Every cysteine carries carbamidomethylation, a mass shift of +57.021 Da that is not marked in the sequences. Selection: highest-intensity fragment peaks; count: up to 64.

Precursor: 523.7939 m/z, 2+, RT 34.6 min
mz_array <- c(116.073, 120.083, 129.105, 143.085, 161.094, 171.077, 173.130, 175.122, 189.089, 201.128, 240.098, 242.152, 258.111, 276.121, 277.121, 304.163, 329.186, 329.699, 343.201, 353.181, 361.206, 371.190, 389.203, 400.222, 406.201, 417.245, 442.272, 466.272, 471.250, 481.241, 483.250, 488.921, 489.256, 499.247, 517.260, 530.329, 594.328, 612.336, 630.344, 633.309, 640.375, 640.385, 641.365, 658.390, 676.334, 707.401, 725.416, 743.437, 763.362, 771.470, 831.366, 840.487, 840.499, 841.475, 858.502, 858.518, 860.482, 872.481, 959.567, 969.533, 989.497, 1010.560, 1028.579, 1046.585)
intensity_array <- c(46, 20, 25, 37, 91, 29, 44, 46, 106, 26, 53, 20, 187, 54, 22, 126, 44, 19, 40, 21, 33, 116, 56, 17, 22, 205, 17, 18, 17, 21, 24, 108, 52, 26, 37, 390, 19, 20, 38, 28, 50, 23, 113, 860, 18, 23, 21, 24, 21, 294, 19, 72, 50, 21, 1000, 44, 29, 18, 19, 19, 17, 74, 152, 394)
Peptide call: STSIQLLER - almost certain, 99%
Modified residues: none | Elemental formula: C44H79N13O16 | Monoisotopic mass: 1045.5768 Da | Error: -3.4 ppm | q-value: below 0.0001 | Measured neutral mass: 1045.573 Da
Assignments: 175.122 is y1 +R; 304.163 is y2 +E; 417.245 is y3 +L; 530.329 is y4 +L; 658.390 is y5 +Q; 329.699 is y5^2; 771.470 is y6 +I; 858.502 is y7 +S; 959.567 is y8 +T; 189.089 is b2 +ST; 276.121 is b3 +S; 389.203 is b4 +I; 517.260 is b5 +Q; 630.344 is b6 +L; 743.437 is b7 +L; 872.481 is b8 +E; 400.222 is y3-17; 640.375 is y5-18; 641.365 is y5-17; 840.499 is y7-18; 841.475 is y7-17; 171.077 is b2-18; 258.111 is b3-18; 371.190 is b4-18; 499.247 is b5-18; 612.336 is b6-18; 725.416 is b7-18; 161.094 is a2; 361.206 is a4; 1046.585 is precursor; 173.130 is SI-28 internal; 201.128 is SI internal; 242.152 is IQ internal; 329.186 is SIQ internal; 442.272 is SIQL internal; 277.121 is b3+i

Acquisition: The peptides result from digestion with trypsin.